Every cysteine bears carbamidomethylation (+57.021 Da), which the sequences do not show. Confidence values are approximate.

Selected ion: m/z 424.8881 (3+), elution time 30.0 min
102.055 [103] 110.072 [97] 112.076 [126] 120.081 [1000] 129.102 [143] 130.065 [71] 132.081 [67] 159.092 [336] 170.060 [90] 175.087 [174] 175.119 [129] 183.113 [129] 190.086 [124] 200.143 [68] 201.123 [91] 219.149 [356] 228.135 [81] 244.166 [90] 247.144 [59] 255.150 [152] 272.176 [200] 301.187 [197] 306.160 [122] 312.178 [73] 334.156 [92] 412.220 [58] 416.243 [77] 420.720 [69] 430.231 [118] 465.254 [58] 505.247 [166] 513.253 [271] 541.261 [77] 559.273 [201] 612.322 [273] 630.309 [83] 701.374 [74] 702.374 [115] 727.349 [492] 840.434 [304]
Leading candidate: VFWLDVSHNR
P(correct): 98%
Mods: none
Molecular formula: C59H85N17O15
Share of listed intensity explained: 58%
Protein: Insulin-like growth factor-binding protein complex acid labile subunit (IGFALS, A0A8M1G439)
Neutral mass: 1271.642 Da
Marked peaks: imm(F) (120.081) | y_6 (727.349) | a_2 (219.149) | imm(W) (159.092) | y_7 (840.434) | y_5 (612.322) | y_4 (513.253) | y_8-17^2 (505.247) | y_1 (175.119) | int FW-28 (306.160) | imm(H) (110.072) | int FW (334.156) | b_9-17^2 (541.261) | y_7^2 (420.720) | b_2 (247.144)

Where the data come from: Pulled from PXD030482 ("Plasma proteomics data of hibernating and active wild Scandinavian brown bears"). Organism(s): Ursus arctos arctos. Sample details: material: blood plasma (EDTA); extract: 50K MWCO filter permeate. The protease used was trypsin. Spectra from Q Exactive HF, fragmentation method HCD.